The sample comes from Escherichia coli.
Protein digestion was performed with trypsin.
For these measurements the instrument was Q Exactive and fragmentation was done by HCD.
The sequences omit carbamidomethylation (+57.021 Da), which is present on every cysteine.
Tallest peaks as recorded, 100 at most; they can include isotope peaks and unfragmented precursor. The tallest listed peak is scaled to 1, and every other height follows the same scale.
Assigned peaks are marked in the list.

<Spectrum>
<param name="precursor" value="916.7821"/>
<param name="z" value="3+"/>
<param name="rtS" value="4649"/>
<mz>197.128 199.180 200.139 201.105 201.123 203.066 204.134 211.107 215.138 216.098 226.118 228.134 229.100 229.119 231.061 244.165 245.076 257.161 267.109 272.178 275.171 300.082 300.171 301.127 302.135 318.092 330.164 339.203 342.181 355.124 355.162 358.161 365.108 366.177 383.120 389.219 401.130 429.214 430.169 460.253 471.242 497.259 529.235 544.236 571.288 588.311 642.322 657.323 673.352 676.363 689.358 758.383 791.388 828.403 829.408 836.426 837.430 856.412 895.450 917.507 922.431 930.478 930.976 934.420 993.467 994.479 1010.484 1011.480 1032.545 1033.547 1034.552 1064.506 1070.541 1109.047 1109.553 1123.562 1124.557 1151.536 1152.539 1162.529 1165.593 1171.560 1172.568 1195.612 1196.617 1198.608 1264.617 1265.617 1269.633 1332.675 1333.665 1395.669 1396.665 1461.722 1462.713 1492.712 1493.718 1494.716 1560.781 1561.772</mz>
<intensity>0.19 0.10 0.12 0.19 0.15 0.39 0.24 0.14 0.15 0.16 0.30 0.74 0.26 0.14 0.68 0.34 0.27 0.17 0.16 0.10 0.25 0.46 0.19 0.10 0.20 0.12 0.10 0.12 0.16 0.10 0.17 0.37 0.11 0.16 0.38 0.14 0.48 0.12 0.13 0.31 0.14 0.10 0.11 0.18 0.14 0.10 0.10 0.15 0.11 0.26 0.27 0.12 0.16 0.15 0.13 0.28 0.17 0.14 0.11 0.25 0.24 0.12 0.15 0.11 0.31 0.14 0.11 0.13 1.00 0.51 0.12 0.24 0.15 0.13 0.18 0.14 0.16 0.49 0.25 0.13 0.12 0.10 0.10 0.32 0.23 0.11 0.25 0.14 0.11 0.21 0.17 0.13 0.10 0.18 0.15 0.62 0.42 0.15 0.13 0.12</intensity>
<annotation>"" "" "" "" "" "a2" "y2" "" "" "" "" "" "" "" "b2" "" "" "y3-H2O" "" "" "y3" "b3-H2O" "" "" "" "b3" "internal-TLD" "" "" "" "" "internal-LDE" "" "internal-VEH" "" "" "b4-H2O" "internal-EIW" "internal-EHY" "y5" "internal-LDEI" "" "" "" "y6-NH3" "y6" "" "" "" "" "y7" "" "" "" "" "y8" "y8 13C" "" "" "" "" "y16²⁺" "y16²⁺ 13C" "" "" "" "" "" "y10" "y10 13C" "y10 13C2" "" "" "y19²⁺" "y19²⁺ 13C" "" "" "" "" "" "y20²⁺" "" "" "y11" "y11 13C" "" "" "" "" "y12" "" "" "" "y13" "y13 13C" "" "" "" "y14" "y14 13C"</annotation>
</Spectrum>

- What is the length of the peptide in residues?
  Length: 24 residues.

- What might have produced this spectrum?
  {"DDSTLDEIWLVEHYPVFTQGQAGK": "90%"}

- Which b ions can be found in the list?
  b2 and b3.